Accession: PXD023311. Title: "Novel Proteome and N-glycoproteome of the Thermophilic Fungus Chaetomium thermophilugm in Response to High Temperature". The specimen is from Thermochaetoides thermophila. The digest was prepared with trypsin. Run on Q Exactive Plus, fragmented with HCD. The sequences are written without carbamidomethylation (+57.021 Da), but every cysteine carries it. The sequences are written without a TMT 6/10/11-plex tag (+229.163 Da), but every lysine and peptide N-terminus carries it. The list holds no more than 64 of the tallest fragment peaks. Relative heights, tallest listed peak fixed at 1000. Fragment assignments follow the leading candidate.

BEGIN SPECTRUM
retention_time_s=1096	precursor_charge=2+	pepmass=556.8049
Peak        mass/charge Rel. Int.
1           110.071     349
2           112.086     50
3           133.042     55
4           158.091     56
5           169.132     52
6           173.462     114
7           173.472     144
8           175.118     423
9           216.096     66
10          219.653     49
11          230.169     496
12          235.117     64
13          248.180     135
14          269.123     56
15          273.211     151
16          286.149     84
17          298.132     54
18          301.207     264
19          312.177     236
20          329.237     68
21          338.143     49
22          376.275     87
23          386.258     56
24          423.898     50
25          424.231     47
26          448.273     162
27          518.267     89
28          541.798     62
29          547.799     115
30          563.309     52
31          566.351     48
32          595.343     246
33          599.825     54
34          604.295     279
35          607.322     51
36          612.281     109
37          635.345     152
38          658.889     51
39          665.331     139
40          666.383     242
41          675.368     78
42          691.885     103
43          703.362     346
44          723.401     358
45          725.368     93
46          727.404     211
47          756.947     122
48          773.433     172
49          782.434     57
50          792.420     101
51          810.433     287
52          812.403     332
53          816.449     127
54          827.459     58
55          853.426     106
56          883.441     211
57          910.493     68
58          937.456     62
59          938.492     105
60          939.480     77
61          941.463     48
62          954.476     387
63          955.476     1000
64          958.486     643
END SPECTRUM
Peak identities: 175.118 = y1+; 518.267 = y5+; 665.331 = y6+; 812.403 = y7+; 301.207 = b1+; 448.273 = b2+; 595.343 = b3+; 666.383 = b4+; 723.401 = b5+; 810.433 = b6+; 938.492 = b7+; 158.091 = y1-NH3+; 286.149 = y2-NH3+; 792.420 = b6-H2O+; 273.211 = a1+; 782.434 = a6+; 910.493 = a7+; 547.799 = parent-H2O++; 216.096 = int. AGS; 112.086 = immonium R-NH3; 230.169 = cleaved tag
Sequence: AFFAGSQR
Posterior probability: 99%
Mods: only the fixed ones
Molecular formula: C48[13C]4H78N13[15N]O13
Monoisotopic mass: 1111.5977 Da
Mass error: -2.2 ppm
Backbone bonds with an ion: 7 of 7
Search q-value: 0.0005
Source protein: alpha-glucosidase (CTHT_0064960, G0SG42)
Protein positions: 618-625
Organism: Chaetomium thermophilum
Probably co-isolated: GMGEVIQLQGDHR [z=3] - 312.177 = y2+; 604.295 = b4+; 612.281 = y5+; 703.362 = b5+; 725.368 = y6+; 816.449 = b6+; 853.426 = y7+